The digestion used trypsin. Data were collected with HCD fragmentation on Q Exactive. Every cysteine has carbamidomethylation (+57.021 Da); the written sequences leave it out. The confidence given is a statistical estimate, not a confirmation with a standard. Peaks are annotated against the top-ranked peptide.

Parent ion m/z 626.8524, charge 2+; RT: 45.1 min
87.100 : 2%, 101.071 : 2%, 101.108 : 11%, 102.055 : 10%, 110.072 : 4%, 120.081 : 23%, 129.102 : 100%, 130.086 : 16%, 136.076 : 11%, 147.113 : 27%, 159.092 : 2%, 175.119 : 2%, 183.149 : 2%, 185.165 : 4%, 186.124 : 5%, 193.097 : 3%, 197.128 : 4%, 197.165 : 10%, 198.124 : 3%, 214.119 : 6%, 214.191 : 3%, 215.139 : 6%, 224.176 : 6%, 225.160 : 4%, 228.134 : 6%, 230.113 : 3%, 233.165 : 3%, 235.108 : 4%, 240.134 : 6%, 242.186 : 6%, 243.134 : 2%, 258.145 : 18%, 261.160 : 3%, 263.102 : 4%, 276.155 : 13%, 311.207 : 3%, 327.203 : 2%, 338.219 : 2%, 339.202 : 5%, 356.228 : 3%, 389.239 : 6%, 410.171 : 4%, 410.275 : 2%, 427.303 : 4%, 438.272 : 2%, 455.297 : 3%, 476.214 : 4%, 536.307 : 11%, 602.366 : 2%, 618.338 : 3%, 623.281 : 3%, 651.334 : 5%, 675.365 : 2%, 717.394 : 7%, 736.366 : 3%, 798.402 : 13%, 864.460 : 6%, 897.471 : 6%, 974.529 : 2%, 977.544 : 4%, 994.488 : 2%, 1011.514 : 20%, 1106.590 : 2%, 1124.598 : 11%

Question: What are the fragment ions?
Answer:
y1: 147.113
y2: 276.155
y3: 389.239
y4: 536.307
y5: 651.334
y6: 798.402
y7: 897.471
y8: 1011.514
y9: 1124.598
b2: 242.186
b3: 356.228
b4: 455.297
b5: 602.366
b6: 717.394
b7: 864.460
b8: 977.544
b9: 1106.590
y1-H2O: 129.102
y1-NH3: 130.086
y2-H2O: 258.145
y8-NH3: 994.488
b2-H2O: 224.176
b2-NH3: 225.160
b3-H2O: 338.219
b3-NH3: 339.202
b4-NH3: 438.272
a1: 101.108
a2: 214.191
a4: 427.303
p-NH3++: 618.338
int NV-CO: 186.124
int NV: 214.119
int LE-CO: 215.139
int LN: 228.134
int FL-CO: 233.165
int FD-CO: 235.108
int LE: 243.134
int FL: 261.160
int FD: 263.102
int LNV: 327.203
int FDF: 410.171
int NVFD: 476.214
imm. E: 102.055
imm. F: 120.081

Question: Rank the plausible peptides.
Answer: KLNVFDFLEK [0.99]

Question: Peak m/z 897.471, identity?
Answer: m/z 897.471, ion y7, the last 7 residues (VFDFLEK), charge 1+.